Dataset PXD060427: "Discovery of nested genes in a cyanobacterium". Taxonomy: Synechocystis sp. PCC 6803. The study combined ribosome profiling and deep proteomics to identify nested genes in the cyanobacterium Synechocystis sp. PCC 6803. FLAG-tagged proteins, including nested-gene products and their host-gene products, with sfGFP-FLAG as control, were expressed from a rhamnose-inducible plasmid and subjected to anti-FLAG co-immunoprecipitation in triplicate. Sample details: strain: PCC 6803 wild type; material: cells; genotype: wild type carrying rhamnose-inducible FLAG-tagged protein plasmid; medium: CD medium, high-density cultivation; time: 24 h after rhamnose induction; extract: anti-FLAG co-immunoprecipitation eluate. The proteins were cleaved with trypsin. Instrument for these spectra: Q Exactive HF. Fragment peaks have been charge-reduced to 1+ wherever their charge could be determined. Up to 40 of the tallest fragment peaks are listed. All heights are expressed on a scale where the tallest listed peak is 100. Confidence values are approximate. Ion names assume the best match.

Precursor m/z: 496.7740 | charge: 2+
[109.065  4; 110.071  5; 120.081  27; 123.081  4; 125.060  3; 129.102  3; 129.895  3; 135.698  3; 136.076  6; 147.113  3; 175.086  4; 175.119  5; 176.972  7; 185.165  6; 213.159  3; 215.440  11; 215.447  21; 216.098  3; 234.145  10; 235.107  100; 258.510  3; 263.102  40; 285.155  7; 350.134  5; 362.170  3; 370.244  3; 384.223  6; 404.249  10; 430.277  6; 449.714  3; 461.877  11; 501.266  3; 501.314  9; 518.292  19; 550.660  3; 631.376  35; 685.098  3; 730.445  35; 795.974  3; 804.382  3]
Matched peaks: a2 235.107; b2 263.102; y6 631.376; y7 730.445; imm. F 120.081; y5 518.292; y4 404.249; y2 234.145; internal ING 285.155; internal VING 384.223; internal VI-CO 185.165; y1-H2O 129.102; y1 147.113; b3 362.170; internal VI 213.159; y5-NH3 501.266
Leading candidate: DFVINGLSK
How sure: almost certain
Mods: none
Chemical formula: C45H73N11O14
Calculated monoisotopic mass: 991.5338 Da
Share of listed intensity explained: 70%
Backbone bonds with an ion: 6 of 8
Protein's organism: Synechocystis sp.